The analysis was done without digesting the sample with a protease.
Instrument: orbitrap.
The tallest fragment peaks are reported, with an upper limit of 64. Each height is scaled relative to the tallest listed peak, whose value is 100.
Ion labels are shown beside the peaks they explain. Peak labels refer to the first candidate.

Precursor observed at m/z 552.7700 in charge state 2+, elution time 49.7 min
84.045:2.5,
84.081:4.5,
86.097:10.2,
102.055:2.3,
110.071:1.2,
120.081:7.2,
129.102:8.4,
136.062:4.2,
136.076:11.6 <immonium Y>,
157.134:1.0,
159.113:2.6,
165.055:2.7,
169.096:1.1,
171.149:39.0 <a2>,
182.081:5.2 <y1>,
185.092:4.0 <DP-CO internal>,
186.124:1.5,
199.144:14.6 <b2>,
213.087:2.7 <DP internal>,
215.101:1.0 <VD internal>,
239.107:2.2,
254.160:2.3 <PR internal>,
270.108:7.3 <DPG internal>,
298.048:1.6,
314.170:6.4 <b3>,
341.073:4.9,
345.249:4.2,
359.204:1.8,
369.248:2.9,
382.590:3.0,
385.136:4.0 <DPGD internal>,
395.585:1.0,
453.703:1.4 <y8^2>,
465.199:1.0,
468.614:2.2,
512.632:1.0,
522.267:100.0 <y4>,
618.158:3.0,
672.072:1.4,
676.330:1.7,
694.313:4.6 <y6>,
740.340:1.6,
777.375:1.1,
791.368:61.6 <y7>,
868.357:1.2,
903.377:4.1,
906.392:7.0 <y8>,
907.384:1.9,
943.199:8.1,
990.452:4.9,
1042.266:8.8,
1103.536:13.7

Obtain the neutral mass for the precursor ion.
Applying (m/z − 1.00728) × 2 yields 1103.525 Da.

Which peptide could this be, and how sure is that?
VVDPGDPRSY (confident)

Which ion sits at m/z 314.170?
The m/z 314.170 peak is b3, meaning the first 3 residues (VVD), charge 1+.